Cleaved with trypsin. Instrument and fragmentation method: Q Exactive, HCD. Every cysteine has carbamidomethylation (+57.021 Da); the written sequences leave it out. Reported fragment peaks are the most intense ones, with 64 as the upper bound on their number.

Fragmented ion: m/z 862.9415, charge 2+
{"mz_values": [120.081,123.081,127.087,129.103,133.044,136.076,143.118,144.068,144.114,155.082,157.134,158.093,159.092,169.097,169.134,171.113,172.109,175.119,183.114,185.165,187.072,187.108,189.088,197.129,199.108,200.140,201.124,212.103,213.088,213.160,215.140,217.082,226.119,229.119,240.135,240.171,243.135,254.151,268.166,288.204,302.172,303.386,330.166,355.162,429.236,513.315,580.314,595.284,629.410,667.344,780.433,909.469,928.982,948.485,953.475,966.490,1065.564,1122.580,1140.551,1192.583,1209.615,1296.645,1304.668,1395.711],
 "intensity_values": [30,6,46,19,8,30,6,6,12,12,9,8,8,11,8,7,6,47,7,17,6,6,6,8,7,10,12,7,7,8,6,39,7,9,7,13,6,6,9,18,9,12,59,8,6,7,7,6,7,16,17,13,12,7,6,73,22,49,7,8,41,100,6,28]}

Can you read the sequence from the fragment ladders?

The neutral mass of the precursor (m/z 862.9415, 2+) is 1723.868 Da.

From a start of water plus a proton (19.018), the y ions read from the C-terminal end:
y1 175.119: +156.101 = R
y2 288.204: +113.085 = L/I
y4 580.314: +292.110 = a gap that may be E + Y (this step gives no order)
y5 667.344: +87.030 = S
y6 780.433: +113.089 = L/I
y7 909.469: +129.036 = E
y8 966.490: +57.021 = G
y9 1065.564: +99.074 = V
y10 1122.580: +57.016 = G
y11 1209.615: +87.035 = S
y12 1296.645: +87.030 = S
y13 1395.711: +99.066 = V
Between the last y ion and the whole peptide (MH+): 329.16 = a stretch that the mass alone does not identify

b series read N-terminus first; origin at a proton (1.007):
b2 217.082: +216.075 = a gap that may be D + T, or E + S (this step gives no order)
b3 330.166: +113.084 = L/I
b4 429.236: +99.070 = V

The steps fix (216.075 Da)LVSSGVGELS(292.110 Da)LR, where a mass stands for residues that they leave open. Each L may be isoleucine.

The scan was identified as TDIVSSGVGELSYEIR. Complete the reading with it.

Gap 216.075 -> TD (216.075)
Gap 292.110 -> YE (292.106)
The peptide's calculated mass is 1723.863 Da.

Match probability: 99%
Matched peaks: y12 = 1296.645, y8 = 966.490, b3 = 330.166, y10 = 1122.580, y1 = 175.119, y11 = 1209.615, b2 = 217.082, immonium Y = 136.076, y13 = 1395.711, y9 = 1065.564, y2 = 288.204, int(IV-CO) = 185.165, y6 = 780.433, y5 = 667.344, y7 = 909.469, int(LS) = 201.124, int(VS-H2O) = 169.097, int(DI) = 229.119, a3 = 302.172, int(IV) = 213.160, y1-NH3 = 158.093, y11-NH3 = 1192.583, int(LS-H2O) = 183.114, y4 = 580.314, y8-H2O = 948.485, int(EL-CO) = 215.140, int(EL) = 243.135, a2 = 189.088, int(VS) = 187.108, int(GE) = 187.072, b4 = 429.236